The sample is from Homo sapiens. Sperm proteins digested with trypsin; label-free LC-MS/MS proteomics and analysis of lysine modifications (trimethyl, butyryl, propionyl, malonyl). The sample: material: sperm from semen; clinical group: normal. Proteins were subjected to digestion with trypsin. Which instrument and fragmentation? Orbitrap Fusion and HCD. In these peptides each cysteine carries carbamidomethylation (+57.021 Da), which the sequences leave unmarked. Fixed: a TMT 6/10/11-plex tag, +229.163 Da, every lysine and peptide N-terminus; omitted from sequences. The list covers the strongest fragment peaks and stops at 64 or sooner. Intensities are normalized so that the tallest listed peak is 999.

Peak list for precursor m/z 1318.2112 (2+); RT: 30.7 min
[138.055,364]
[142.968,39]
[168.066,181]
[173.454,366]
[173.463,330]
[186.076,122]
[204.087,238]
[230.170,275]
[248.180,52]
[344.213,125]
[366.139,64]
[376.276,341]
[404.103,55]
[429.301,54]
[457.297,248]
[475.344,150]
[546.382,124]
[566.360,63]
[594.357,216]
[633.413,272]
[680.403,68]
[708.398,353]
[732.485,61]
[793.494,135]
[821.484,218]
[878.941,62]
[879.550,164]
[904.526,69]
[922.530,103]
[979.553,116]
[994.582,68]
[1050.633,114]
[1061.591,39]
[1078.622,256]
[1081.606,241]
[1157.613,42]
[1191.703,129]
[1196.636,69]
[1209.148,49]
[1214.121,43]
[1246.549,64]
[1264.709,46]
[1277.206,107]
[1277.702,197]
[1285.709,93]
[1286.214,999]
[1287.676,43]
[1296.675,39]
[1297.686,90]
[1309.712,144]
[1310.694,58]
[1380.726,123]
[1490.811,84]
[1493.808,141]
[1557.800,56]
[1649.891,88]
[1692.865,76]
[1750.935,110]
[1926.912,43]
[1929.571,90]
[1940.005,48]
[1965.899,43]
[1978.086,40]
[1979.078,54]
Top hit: NLHNITGVLM[Oxidation]TDSDFVSAVK - secure
Formula: C110[13C]8H193N27[15N]2O36S
Mass error: -0.5 ppm
Matched intensity: 65%
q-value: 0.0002
Protein: A-kinase anchor protein 4 (AKAP4, Q5JQC9)
Taxon: Homo sapiens
Precursor neutral mass: 2634.408 Da
Stretches of unproven order: none
Peak assignments: intact tag = 230.170; b1 = 344.213; y1 = 376.276; a2 = 429.301; b2 = 457.297; y2 = 475.344; y3 = 546.382; a3 = 566.360; b3 = 594.357; y4 = 633.413; a4 = 680.403; b4 = 708.398; y5 = 732.485; a5 = 793.494; b5 = 821.484; b14++ = 878.941; y6 = 879.550; b6-H2O = 904.526; b6 = 922.530; b7 = 979.553; y7 = 994.582; b8-NH3 = 1061.591; b8 = 1078.622; y8 = 1081.606; b9 = 1191.703; y9 = 1196.636; precursor-CH4SO++ = 1286.214; y10 = 1297.686; y11-CH4SO = 1380.726; b12-CH4SO = 1490.811; y12-CH4SO = 1493.808; y12 = 1557.800; y14-CH4SO = 1649.891; b14-CH4SO = 1692.865; y15-CH4SO = 1750.935